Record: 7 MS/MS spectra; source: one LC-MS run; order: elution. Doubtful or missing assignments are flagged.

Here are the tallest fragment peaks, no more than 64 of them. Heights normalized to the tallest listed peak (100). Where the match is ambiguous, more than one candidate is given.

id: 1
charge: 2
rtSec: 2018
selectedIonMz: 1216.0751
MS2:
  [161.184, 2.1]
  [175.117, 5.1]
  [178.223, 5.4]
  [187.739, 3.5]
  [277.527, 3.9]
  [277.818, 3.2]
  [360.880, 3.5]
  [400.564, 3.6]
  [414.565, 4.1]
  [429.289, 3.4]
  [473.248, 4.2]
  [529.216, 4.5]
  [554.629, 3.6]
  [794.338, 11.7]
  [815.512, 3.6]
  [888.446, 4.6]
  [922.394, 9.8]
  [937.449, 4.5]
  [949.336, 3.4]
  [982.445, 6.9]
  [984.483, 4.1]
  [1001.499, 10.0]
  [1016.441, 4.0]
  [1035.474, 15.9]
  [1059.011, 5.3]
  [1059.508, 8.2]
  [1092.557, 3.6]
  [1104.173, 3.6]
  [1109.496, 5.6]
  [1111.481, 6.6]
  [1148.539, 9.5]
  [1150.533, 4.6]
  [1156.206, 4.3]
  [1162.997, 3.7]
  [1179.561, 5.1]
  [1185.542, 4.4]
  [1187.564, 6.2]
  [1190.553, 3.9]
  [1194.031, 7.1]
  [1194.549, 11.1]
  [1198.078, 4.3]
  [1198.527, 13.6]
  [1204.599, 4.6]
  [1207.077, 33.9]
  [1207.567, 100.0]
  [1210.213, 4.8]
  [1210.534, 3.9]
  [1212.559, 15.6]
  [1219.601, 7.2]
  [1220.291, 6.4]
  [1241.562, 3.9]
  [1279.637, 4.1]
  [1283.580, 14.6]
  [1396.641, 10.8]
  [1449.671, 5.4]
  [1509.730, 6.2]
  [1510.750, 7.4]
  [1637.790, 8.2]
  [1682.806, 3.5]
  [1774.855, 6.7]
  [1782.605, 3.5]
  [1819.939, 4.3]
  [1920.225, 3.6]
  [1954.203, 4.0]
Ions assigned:
* 175.12 = y1
* 982.45 = y8
* 1111.48 = y9
* 1212.56 = y10
* 1283.58 = y11
* 1396.64 = y12
* 1509.73 = y13
* 1637.79 = y14
* 1774.86 = y15
* 1001.50 = y17++
* 1059.01 = y18++
* 529.22 = b5
* 794.34 = b7
* 922.39 = b8
* 1035.47 = b9
* 1148.54 = b10
* 1219.60 = b11
* 1449.67 = b13
* 1194.55 = y10-H2O
* 1150.53 = y20-NH3++
* 1207.08 = precursor-H2O++
* 1207.57 = precursor-NH3++
* 1059.51 = y18++ iso1
Leading candidate: NAEDVQHQILATESSNQEYVR, 0.99
Modified residues: none | Share of listed intensity explained: 63%

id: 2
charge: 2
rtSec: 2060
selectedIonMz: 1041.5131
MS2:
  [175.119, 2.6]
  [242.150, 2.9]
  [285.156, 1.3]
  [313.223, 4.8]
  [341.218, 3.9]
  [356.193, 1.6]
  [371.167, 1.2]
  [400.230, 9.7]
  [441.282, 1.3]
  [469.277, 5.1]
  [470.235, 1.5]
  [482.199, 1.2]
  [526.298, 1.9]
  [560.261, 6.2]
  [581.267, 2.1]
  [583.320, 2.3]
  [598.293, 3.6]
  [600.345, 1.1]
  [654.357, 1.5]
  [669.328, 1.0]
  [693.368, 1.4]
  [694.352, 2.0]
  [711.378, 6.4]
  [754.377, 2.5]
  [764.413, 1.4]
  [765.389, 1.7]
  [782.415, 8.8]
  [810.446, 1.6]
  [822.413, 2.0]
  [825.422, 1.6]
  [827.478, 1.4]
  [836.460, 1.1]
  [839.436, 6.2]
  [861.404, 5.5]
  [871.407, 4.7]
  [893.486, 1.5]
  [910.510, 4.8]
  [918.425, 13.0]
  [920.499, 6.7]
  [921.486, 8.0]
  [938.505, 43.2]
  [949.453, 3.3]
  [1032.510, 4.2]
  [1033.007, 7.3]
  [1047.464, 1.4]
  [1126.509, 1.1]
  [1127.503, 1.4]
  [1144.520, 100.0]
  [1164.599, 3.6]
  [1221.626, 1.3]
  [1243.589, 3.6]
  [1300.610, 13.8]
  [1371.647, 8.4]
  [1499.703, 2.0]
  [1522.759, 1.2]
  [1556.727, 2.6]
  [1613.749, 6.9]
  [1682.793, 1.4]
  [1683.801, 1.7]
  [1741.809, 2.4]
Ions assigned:
* 175.12 = y1
* 400.23 = y3
* 560.26 = y4
* 861.40 = y7
* 918.43 = y8
* 1047.46 = y9
* 1144.52 = y10
* 1243.59 = y11
* 1300.61 = y12
* 1371.65 = y13
* 1499.70 = y14
* 1556.73 = y15
* 1613.75 = y16
* 1741.81 = y17
* 871.41 = y17++
* 949.45 = y19++
* 242.15 = b3
* 341.22 = b4
* 469.28 = b5
* 526.30 = b6
* 583.32 = b7
* 711.38 = b8
* 782.42 = b9
* 839.44 = b10
* 938.51 = b11
* 1164.60 = b13
* 1221.63 = b14
* 1522.76 = b17
* 1682.79 = b18
* 1126.51 = y10-H2O
* 1127.50 = y10-NH3
* 693.37 = b8-H2O
* 694.35 = b8-NH3
* 765.39 = b9-NH3
* 822.41 = b10-NH3
* 920.50 = b11-H2O
* 921.49 = b11-NH3
* 313.22 = a4
* 441.28 = a5
* 910.51 = a11
* 1032.51 = precursor-H2O++
* 1033.01 = precursor-NH3++
* 285.16 = int(GVQ)
* 356.19 = int(QAGV)
* 371.17 = int(QGGQ)
* 1683.80 = b18 iso1
Leading candidate: ALGVQGGQAGVPEGPGFC[Carbamidomethyl]PQR, 0.99
Modified residues: carbamidomethylation on C18 | Share of listed intensity explained: 93%

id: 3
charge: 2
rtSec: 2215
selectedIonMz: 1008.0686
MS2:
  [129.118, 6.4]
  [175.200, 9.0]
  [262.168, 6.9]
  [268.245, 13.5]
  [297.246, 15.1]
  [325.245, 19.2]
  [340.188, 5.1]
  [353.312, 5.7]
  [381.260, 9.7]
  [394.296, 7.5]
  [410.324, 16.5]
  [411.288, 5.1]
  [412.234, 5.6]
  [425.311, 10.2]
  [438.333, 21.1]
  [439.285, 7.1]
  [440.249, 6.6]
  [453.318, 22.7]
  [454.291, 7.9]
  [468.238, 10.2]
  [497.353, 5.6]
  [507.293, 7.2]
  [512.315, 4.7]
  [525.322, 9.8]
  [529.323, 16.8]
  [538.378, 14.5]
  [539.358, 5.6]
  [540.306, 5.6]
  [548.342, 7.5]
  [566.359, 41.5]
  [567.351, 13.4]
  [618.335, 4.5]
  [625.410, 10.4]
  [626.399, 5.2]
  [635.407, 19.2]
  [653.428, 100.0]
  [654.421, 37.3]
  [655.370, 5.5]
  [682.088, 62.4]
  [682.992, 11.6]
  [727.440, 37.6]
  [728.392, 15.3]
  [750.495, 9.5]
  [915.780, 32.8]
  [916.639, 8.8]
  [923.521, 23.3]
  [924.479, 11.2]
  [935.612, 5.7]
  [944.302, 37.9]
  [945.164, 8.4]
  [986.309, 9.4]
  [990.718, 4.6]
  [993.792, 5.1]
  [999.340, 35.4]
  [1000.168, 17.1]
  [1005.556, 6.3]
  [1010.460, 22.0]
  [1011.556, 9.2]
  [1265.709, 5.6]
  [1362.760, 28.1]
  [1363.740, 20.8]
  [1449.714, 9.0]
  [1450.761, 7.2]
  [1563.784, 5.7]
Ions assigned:
* 923.52 = y9
* 1265.71 = y13
* 1362.76 = y14
* 340.19 = b4
* 566.36 = b6
* 1005.56 = b11
* 548.34 = b6-H2O
Leading candidate: KGPGLLSPPSASPVPTPAVSR, 0.90
Modified residues: none | Share of listed intensity explained: 12%

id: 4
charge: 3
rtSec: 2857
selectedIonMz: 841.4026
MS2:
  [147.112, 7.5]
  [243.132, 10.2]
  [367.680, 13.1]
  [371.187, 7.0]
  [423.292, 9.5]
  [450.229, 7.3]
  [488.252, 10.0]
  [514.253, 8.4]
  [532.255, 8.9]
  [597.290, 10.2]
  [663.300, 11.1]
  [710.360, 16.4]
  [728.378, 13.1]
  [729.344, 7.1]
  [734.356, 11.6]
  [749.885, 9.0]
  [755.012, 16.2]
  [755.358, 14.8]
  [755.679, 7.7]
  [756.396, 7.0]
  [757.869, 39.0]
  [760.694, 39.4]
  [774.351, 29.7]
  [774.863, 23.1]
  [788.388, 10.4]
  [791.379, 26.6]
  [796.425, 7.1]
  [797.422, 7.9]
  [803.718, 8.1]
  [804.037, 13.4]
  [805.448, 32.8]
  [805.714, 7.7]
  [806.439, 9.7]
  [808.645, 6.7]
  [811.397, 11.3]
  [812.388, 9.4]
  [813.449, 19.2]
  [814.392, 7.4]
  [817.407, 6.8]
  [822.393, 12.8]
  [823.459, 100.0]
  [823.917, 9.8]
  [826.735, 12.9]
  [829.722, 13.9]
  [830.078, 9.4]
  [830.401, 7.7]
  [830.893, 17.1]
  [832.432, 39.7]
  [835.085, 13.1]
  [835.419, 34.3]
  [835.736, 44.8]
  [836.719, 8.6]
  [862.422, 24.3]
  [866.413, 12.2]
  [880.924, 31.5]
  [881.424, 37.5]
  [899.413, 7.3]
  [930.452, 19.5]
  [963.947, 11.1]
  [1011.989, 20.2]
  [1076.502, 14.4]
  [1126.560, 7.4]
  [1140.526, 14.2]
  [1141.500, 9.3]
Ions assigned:
* 450.23 = y4
* 597.29 = y5
* 734.36 = y6
* 367.68 = y6++
* 791.38 = y7
* 862.42 = y8
* 488.25 = y9++
* 812.39 = y14++
* 880.92 = y15++
* 930.45 = y16++
* 1011.99 = y17++
* 1076.50 = y18++
* 1140.53 = y19++
* 760.69 = y19+++
* 243.13 = b2
* 371.19 = b3
* 663.30 = b5
* 899.41 = b7
* 514.25 = b8++
* 1126.56 = b9
* 774.35 = b12++
* 830.89 = b13++
* 866.41 = b14++
* 881.42 = b7-H2O
* 822.39 = b13-NH3++
* 835.74 = precursor-NH3+++
Leading candidate: LEQEYVHQVYEEIAGHFSSTR, 0.99
Modified residues: none | Share of listed intensity explained: 43%

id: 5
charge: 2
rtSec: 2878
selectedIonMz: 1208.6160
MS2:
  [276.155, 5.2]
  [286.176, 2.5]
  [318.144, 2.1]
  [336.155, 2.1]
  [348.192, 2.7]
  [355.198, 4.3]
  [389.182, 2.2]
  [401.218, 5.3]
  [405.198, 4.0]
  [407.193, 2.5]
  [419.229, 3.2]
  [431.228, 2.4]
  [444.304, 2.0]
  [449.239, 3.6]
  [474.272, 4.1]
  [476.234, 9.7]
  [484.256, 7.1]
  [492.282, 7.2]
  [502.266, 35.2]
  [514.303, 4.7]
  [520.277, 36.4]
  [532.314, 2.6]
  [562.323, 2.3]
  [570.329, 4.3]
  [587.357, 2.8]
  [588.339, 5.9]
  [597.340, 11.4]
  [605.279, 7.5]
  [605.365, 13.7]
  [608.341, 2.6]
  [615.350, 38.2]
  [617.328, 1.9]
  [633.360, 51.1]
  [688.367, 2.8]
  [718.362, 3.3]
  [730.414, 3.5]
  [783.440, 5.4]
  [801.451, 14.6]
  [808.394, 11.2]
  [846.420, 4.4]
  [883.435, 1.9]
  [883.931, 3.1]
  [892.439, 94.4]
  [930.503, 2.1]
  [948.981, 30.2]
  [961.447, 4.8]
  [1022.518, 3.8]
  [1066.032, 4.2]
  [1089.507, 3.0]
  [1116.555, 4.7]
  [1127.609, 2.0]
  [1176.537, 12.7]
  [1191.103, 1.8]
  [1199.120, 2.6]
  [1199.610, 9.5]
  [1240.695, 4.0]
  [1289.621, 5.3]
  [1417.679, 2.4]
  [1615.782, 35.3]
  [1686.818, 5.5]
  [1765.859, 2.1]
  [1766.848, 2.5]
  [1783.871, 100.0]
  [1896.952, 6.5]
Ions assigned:
* 276.16 = y2
* 405.20 = y3
* 476.23 = y4
* 605.28 = y5
* 718.36 = y6
* 846.42 = y7
* 961.45 = y8
* 1089.51 = y9
* 1176.54 = y10
* 1289.62 = y11
* 1417.68 = y12
* 1615.78 = y14
* 808.39 = y14++
* 1686.82 = y15
* 1783.87 = y16
* 892.44 = y16++
* 1896.95 = y17
* 948.98 = y17++
* 1022.52 = y18++
* 1066.03 = y19++
* 1116.56 = y20++
* 286.18 = b3
* 520.28 = b5
* 633.36 = b6
* 730.41 = b7
* 801.45 = b8
* 1127.61 = b11
* 1240.70 = b12
* 1765.86 = y16-H2O
* 1766.85 = y16-NH3
* 883.44 = y16-H2O++
* 883.93 = y16-NH3++
* 355.20 = b4-H2O
* 502.27 = b5-H2O
* 615.35 = b6-H2O
* 783.44 = b8-H2O
* 492.28 = a5
* 605.37 = a6
* 1199.61 = precursor-H2O++
* 318.14 = int(TSF-H2O)
* 336.16 = int(TSF)
* 348.19 = int(SFL)
* 449.24 = int(LTSF)
* 608.34 = int(PAPTQL)
Leading candidate: ALTSFLPAPTQLSQDQLEAEEK, 0.99
Modified residues: none | Share of listed intensity explained: 89%

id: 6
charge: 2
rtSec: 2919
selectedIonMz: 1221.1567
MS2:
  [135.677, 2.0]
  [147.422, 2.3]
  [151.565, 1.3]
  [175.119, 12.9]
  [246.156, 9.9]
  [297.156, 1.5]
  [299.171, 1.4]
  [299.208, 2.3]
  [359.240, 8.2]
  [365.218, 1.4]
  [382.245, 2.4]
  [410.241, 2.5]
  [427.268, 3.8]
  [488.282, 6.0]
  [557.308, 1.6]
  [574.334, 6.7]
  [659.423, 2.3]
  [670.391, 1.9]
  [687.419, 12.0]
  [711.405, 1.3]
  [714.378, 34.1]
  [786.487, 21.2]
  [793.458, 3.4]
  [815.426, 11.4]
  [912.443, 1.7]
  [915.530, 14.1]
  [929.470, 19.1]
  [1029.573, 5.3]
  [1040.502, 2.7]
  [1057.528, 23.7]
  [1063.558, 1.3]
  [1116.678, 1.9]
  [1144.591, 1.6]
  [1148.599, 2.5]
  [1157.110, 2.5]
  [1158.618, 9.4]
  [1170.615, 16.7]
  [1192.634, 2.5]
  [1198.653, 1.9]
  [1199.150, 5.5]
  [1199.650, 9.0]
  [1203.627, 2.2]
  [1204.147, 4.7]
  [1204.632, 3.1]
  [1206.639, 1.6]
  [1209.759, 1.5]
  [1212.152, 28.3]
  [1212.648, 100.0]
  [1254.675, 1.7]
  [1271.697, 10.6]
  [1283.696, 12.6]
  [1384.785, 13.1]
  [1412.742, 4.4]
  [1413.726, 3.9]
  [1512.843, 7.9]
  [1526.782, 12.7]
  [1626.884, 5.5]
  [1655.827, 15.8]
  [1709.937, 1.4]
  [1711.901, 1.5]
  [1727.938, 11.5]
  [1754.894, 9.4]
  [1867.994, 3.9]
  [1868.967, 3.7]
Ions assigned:
* 175.12 = y1
* 246.16 = y2
* 359.24 = y3
* 488.28 = y4
* 714.38 = y6
* 815.43 = y7
* 929.47 = y8
* 1057.53 = y9
* 1170.62 = y10
* 1283.70 = y11
* 1412.74 = y12
* 1526.78 = y13
* 1655.83 = y14
* 1754.89 = y15
* 1157.11 = y20++
* 299.21 = b3
* 427.27 = b4
* 574.33 = b5
* 687.42 = b6
* 786.49 = b7
* 915.53 = b8
* 1029.57 = b9
* 1158.62 = b10
* 1271.70 = b11
* 1384.79 = b12
* 1512.84 = b13
* 1626.88 = b14
* 1727.94 = b15
* 912.44 = y8-NH3
* 1040.50 = y9-NH3
* 1148.60 = y20-NH3++
* 410.24 = b4-NH3
* 557.31 = b5-NH3
* 670.39 = b6-NH3
* 1254.68 = b11-NH3
* 1709.94 = b15-H2O
* 659.42 = a6
* 1212.15 = precursor-H2O++
* 1212.65 = precursor-NH3++
* 299.17 = int(GIQ)
Leading candidate: KGIQFLVENELLQNTPEEIAR, 0.99
Modified residues: none | Share of listed intensity explained: 88%

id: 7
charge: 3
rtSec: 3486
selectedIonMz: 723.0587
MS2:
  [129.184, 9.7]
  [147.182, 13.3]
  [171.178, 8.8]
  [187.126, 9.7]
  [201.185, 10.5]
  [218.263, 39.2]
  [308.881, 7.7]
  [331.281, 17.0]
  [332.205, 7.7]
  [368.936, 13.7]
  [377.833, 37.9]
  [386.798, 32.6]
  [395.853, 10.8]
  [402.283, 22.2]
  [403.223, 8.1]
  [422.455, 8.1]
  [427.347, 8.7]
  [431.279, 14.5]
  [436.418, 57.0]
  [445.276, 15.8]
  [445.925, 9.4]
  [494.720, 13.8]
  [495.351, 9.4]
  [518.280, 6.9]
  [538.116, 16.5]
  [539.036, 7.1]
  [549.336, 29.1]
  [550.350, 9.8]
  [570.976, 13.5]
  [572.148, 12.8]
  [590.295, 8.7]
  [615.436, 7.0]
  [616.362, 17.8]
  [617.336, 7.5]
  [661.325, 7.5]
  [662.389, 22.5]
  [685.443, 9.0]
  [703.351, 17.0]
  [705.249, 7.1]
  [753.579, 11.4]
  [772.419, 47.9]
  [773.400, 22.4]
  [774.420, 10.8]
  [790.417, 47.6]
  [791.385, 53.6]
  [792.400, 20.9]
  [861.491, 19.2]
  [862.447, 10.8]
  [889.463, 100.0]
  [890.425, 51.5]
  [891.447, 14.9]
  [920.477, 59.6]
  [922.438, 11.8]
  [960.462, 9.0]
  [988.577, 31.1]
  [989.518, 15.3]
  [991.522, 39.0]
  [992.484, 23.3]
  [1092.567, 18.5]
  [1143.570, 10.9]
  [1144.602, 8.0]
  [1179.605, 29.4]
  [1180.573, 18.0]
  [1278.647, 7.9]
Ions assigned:
* 549.34 = y5
* 1179.61 = y11
* 790.42 = b8
* 889.46 = b9
Leading candidate: TRASTVSSVVSTAEEIFAIAK, 0.60

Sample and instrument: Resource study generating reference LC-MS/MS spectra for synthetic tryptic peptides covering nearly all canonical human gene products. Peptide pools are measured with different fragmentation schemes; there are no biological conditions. Conditions of this sample: run type: standard. Fragment ions were generated by HCD. The peptides are synthetic standards.